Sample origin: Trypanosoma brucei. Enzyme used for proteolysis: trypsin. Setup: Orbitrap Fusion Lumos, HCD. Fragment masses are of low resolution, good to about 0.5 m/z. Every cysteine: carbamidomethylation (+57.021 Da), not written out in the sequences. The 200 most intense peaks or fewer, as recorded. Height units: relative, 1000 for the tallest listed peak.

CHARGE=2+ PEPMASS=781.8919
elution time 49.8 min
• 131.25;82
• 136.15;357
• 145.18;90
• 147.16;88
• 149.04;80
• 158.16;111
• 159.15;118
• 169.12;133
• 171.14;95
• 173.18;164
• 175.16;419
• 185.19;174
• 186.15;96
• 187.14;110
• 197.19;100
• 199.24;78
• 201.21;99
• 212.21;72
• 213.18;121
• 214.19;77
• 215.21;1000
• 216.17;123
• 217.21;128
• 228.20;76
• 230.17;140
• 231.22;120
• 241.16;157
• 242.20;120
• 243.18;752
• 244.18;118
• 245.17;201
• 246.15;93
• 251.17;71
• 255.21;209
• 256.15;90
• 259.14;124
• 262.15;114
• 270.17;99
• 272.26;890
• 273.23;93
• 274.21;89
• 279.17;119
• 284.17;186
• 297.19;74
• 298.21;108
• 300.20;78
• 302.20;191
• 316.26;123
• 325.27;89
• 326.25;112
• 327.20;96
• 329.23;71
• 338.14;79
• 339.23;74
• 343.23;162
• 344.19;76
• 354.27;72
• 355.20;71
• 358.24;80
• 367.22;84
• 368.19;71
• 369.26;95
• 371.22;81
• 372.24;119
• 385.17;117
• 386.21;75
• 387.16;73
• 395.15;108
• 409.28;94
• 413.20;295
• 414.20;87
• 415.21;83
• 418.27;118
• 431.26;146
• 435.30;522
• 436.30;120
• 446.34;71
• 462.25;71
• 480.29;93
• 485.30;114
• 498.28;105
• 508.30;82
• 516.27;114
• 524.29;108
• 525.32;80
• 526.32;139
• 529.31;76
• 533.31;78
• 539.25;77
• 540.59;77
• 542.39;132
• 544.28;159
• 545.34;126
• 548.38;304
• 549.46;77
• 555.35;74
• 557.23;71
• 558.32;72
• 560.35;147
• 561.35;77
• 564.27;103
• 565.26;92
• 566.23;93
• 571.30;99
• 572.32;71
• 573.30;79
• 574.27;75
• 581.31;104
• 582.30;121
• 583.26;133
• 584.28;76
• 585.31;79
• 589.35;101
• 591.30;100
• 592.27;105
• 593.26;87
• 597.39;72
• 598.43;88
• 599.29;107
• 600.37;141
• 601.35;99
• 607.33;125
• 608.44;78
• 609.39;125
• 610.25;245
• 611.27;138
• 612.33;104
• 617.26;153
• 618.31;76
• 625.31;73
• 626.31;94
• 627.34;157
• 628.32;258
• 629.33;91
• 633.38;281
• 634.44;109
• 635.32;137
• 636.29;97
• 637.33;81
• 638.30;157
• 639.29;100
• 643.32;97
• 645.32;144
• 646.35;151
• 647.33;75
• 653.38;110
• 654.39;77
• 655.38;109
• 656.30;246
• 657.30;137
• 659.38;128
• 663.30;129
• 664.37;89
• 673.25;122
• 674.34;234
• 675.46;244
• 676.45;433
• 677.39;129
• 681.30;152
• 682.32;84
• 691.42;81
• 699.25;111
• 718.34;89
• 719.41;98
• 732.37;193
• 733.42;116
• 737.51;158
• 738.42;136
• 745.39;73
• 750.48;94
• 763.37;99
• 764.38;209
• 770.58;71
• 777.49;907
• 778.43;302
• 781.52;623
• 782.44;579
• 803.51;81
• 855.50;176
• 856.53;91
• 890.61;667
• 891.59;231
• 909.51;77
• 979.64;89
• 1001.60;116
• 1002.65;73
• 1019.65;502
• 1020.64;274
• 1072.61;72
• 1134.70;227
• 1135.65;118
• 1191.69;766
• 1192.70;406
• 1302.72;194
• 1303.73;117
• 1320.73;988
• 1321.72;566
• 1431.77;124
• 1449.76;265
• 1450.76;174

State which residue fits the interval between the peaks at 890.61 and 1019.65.
The gap is 129.04, which matches glutamate (E), residue mass 129.04.

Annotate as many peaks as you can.
175.16: y1 +R, 272.26: y2 +P, 435.30: y3 +Y, 548.38: y4 +L, 676.45: y5 +Q, 777.49: y6 +T, 890.61: y7 +L, 1019.65: y8 +E, 1134.70: y9 +D, 1191.69: y10 +G, 1320.73: y11 +E, 1449.76: y12 +E, 243.18: b2 +IE, 372.24: b3 +E, 544.28: b5 +GD, 673.25: b6 +E, 158.16: y1-NH3, 255.21: y2-NH3, 418.27: y3-NH3, 659.38: y5-NH3, 1001.60: y8-H2O, 1302.72: y11-H2O, 1431.77: y12-H2O, 354.27: b3-H2O, 526.32: b5-H2O, 215.21: a2, 516.27: a5, 136.15: Imm-Y, 436.30: y3 isotope, 549.46: y4 isotope, 677.39: y5 isotope, 778.43: y6 isotope, 891.59: y7 isotope, 1020.64: y8 isotope, 1135.65: y9 isotope, 1192.70: y10 isotope, 1321.72: y11 isotope, 1450.76: y12 isotope

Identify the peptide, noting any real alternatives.
IEEGDELTQLYPR (high)

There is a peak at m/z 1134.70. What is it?
Assignment for m/z 1134.70: y9, i.e. the last 9 residues (DELTQLYPR), charge 1+.

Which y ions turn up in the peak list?
y1, y2, y3, y4, y5, y6, y7, y8, y9, y10, y11 and y12.

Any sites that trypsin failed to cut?
None.